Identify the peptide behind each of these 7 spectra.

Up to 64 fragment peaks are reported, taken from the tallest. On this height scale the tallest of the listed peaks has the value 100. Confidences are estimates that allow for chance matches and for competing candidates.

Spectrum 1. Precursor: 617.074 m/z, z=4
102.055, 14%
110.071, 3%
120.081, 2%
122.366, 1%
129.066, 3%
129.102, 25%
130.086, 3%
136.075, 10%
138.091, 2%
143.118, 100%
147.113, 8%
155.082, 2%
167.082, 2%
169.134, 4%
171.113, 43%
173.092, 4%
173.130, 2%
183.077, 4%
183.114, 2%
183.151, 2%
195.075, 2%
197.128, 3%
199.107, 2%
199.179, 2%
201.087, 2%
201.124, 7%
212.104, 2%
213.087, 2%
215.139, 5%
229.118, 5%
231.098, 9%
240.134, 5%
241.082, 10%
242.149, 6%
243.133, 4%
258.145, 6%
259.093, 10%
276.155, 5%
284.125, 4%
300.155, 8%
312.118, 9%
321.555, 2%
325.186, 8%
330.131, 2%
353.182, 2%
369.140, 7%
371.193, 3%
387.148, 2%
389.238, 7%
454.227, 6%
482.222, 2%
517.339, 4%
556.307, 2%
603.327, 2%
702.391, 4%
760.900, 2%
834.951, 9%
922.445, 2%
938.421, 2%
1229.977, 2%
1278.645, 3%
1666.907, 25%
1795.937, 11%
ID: AVEEAGIEPVDRPEIDVEKIEK
Confidence: probable, 90%
Explained intensity: 81%; Bond coverage: 9 of 21; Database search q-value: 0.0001; Neutral mass: 2464.267 Da
Peak assignments:
102.055, 14% immonium E
110.071, 3% ?
120.081, 2% ?
122.366, 1% ?
129.066, 3% int AG
129.102, 25% y(1)-H2O+
130.086, 3% y(1)-NH3+
136.075, 10% ?
138.091, 2% ?
143.118, 100% a(2)+
147.113, 8% y(1)+
155.082, 2% ?
167.082, 2% ?
169.134, 4% int PV-CO
171.113, 43% b(2)+
173.092, 4% int EA-CO
173.130, 2% ?
183.077, 4% int EA-H2O
183.114, 2% ?
183.151, 2% ?
195.075, 2% ?
197.128, 3% int PV
199.107, 2% ?
199.179, 2% ?
201.087, 2% int EA
201.124, 7% int VE-CO
212.104, 2% ?
213.087, 2% ?
215.139, 5% int IE-CO
229.118, 5% int VE
231.098, 9% int EE-CO
240.134, 5% ?
241.082, 10% int EE-H2O
242.149, 6% int AGI
243.133, 4% int IE
258.145, 6% y(2)-H2O+
259.093, 10% int EE
276.155, 5% y(2)+
284.125, 4% ?
300.155, 8% b(3)+
312.118, 9% int EEA-H2O
321.555, 2% ?
325.186, 8% y(8)+++
330.131, 2% int EEA
353.182, 2% ?
369.140, 7% ?
371.193, 3% int EAGI
387.148, 2% int EEAG
389.238, 7% y(3)+
454.227, 6% ?
482.222, 2% b(5)-H2O+
517.339, 4% y(4)+
556.307, 2% y(14)+++
603.327, 2% ?
702.391, 4% ?
760.900, 2% ?
834.951, 9% ?
922.445, 2% ?
938.421, 2% ?
1229.977, 2% ?
1278.645, 3% ?
1666.907, 25% y(14)+
1795.937, 11% y(15)+

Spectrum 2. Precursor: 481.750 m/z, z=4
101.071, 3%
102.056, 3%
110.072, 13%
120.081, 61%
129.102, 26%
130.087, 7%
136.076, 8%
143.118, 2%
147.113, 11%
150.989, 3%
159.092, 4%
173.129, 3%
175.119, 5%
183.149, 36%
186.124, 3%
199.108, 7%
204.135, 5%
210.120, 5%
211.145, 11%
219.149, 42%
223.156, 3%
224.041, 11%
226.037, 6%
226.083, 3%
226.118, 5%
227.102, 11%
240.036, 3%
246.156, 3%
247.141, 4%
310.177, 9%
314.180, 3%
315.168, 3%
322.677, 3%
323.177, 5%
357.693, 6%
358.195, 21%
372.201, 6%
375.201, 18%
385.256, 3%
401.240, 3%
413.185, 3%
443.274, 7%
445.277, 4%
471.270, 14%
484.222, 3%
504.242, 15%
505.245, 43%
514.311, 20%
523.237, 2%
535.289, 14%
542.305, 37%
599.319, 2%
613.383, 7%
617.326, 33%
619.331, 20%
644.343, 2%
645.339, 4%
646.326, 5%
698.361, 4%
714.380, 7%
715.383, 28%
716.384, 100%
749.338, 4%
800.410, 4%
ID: RTGGVAVPEWAHQPQYK
Confidence: probable, 90%
Explained intensity: 25%; Bond coverage: 7 of 16; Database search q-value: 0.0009; Neutral mass: 1922.971 Da
Peak assignments:
101.071, 3% immonium Q
102.056, 3% immonium E
110.072, 13% immonium H
120.081, 61% ?
129.102, 26% y(1)-H2O+
130.087, 7% y(1)-NH3+
136.076, 8% immonium Y
143.118, 2% ?
147.113, 11% y(1)+
150.989, 3% ?
159.092, 4% immonium W
173.129, 3% ?
175.119, 5% ?
183.149, 36% ?
186.124, 3% ?
199.108, 7% ?
204.135, 5% ?
210.120, 5% ?
211.145, 11% ?
219.149, 42% ?
223.156, 3% ?
224.041, 11% ?
226.037, 6% ?
226.083, 3% ?
226.118, 5% ?
227.102, 11% ?
240.036, 3% ?
246.156, 3% ?
247.141, 4% ?
310.177, 9% y(2)+
314.180, 3% ?
315.168, 3% ?
322.677, 3% ?
323.177, 5% ?
357.693, 6% ?
358.195, 21% ?
372.201, 6% b(4)+
375.201, 18% ?
385.256, 3% ?
401.240, 3% ?
413.185, 3% ?
443.274, 7% a(5)+
445.277, 4% ?
471.270, 14% b(5)+
484.222, 3% ?
504.242, 15% ?
505.245, 43% ?
514.311, 20% a(6)+
523.237, 2% ?
535.289, 14% y(4)+
542.305, 37% b(6)+
599.319, 2% ?
613.383, 7% ?
617.326, 33% ?
619.331, 20% ?
644.343, 2% ?
645.339, 4% ?
646.326, 5% y(5)-NH3+
698.361, 4% ?
714.380, 7% ?
715.383, 28% ?
716.384, 100% ?
749.338, 4% ?
800.410, 4% y(6)+

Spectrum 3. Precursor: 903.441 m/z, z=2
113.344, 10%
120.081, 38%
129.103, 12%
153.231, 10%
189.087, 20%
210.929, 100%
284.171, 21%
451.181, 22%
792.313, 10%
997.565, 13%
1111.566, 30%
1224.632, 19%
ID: TSFDMIDGEVVQTVHK
Confidence: probable, 90%
Explained intensity: 50%; Bond coverage: 4 of 15; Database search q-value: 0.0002; Neutral mass: 1804.867 Da
Peak assignments:
113.344, 10% ?
120.081, 38% immonium F
129.103, 12% y(1)-H2O+
153.231, 10% ?
189.087, 20% b(2)+
210.929, 100% ?
284.171, 21% y(2)+
451.181, 22% b(4)+
792.313, 10% b(7)-H2O+
997.565, 13% ?
1111.566, 30% y(10)+
1224.632, 19% ?

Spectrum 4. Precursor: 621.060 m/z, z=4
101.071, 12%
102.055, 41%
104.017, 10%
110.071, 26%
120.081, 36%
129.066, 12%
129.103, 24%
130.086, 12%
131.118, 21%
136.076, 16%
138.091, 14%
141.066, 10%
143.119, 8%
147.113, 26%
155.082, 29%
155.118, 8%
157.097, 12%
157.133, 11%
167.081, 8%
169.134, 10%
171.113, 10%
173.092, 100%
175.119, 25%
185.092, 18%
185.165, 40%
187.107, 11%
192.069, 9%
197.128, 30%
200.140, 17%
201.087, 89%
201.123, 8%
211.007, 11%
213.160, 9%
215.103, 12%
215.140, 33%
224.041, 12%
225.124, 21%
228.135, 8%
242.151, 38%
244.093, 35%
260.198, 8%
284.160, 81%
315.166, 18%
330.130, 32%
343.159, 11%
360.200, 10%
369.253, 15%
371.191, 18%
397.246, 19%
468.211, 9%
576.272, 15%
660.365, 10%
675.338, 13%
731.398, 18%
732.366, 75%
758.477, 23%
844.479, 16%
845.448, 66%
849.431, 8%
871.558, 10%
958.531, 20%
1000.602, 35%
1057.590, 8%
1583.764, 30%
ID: AEELGADVIC[+71.0371]FGHSHIAGSEVLR
Confidence: probable, 90%
Neutral mass: 2480.211 Da
Peak assignments:
101.071, 12% ?
102.055, 41% immonium E
104.017, 10% ?
110.071, 26% immonium H
120.081, 36% immonium F
129.066, 12% ?
129.103, 24% ?
130.086, 12% ?
131.118, 21% ?
136.076, 16% ?
138.091, 14% ?
141.066, 10% ?
143.119, 8% ?
147.113, 26% ?
155.082, 29% ?
155.118, 8% ?
157.097, 12% ?
157.133, 11% ?
167.081, 8% ?
169.134, 10% ?
171.113, 10% ?
173.092, 100% a(2)+
175.119, 25% y(1)+
185.092, 18% ?
185.165, 40% ?
187.107, 11% ?
192.069, 9% ?
197.128, 30% ?
200.140, 17% ?
201.087, 89% b(2)+
201.123, 8% ?
211.007, 11% ?
213.160, 9% ?
215.103, 12% ?
215.140, 33% ?
224.041, 12% ?
225.124, 21% ?
228.135, 8% ?
242.151, 38% int LGA
244.093, 35% int GAD
260.198, 8% ?
284.160, 81% ?
315.166, 18% ?
330.130, 32% b(3)+
343.159, 11% int GADV
360.200, 10% ?
369.253, 15% ?
371.191, 18% int ELGA
397.246, 19% ?
468.211, 9% ?
576.272, 15% ?
660.365, 10% y(6)+
675.338, 13% ?
731.398, 18% y(7)+
732.366, 75% ?
758.477, 23% ?
844.479, 16% y(8)+
845.448, 66% ?
849.431, 8% ?
871.558, 10% ?
958.531, 20% ?
1000.602, 35% ?
1057.590, 8% ?
1583.764, 30% y(14)+

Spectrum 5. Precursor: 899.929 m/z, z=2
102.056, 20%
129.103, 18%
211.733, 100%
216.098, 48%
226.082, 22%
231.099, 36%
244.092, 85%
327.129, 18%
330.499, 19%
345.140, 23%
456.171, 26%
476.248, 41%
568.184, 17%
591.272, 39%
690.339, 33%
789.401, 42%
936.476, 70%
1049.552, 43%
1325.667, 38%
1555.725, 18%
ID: NETEEFLFVVDNTNK
Confidence: secure, 99%
Explained intensity: 80%; Bond coverage: 9 of 14; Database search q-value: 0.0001; Neutral mass: 1797.843 Da
Peak assignments:
102.056, 20% immonium E
129.103, 18% y(1)-H2O+
211.733, 100% ?
216.098, 48% a(2)+
226.082, 22% b(2)-H2O+
231.099, 36% int ET
244.092, 85% b(2)+
327.129, 18% b(3)-H2O+
330.499, 19% ?
345.140, 23% b(3)+
456.171, 26% b(4)-H2O+
476.248, 41% y(4)+
568.184, 17% ?
591.272, 39% y(5)+
690.339, 33% y(6)+
789.401, 42% y(7)+
936.476, 70% y(8)+
1049.552, 43% y(9)+
1325.667, 38% y(11)+
1555.725, 18% ?

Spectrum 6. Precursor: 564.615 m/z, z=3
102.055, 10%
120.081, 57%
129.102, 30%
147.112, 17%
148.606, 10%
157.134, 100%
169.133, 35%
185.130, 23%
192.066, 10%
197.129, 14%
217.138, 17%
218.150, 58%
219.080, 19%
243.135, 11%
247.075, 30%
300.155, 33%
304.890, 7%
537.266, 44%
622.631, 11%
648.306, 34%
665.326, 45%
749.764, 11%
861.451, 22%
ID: ALDMLEASPVQGFDAK
Confidence: probable, 90%
Explained intensity: 90%; Bond coverage: 7 of 15; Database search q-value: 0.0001; Neutral mass: 1690.823 Da
Peak assignments:
102.055, 10% immonium E
120.081, 57% immonium F
129.102, 30% y(1)-H2O+
147.112, 17% y(1)+
148.606, 10% ?
157.134, 100% a(2)+
169.133, 35% int PV-CO
185.130, 23% b(2)+
192.066, 10% ?
197.129, 14% int PV
217.138, 17% ?
218.150, 58% y(2)+
219.080, 19% int DM-CO
243.135, 11% int LE
247.075, 30% int DM
300.155, 33% b(3)+
304.890, 7% ?
537.266, 44% y(5)+
622.631, 11% ?
648.306, 34% y(6)-NH3+
665.326, 45% y(6)+
749.764, 11% ?
861.451, 22% y(8)+

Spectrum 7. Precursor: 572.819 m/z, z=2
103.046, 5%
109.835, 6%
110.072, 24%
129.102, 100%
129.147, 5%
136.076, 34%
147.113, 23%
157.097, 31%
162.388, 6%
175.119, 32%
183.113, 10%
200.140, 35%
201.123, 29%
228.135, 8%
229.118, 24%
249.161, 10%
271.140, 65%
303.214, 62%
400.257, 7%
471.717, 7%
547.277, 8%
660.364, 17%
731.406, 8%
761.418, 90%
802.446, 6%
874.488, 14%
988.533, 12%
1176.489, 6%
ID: GVNITIEDKR
Confidence: secure, 99%
Explained intensity: 69%; Bond coverage: 7 of 9; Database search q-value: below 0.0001; Neutral mass: 1143.623 Da
Peak assignments:
103.046, 5% ?
109.835, 6% ?
110.072, 24% ?
129.102, 100% a(2)+
129.147, 5% ?
136.076, 34% ?
147.113, 23% ?
157.097, 31% b(2)+
162.388, 6% ?
175.119, 32% y(1)+
183.113, 10% ?
200.140, 35% int NI-CO
201.123, 29% ?
228.135, 8% int NI
229.118, 24% ?
249.161, 10% ?
271.140, 65% b(3)+
303.214, 62% y(2)+
400.257, 7% ?
471.717, 7% ?
547.277, 8% y(4)+
660.364, 17% y(5)+
731.406, 8% ?
761.418, 90% y(6)+
802.446, 6% ?
874.488, 14% y(7)+
988.533, 12% y(8)+
1176.489, 6% ?

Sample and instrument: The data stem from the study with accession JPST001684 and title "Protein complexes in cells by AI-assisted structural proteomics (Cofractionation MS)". The sample was sourced from Bacillus subtilis subsp. subtilis str. 168. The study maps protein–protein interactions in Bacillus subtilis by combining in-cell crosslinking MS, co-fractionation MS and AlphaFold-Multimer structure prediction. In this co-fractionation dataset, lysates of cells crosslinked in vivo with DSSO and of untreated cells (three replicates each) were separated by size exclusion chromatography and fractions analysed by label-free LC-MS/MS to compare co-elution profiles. Digested with trypsin. The instrument was Q Exactive.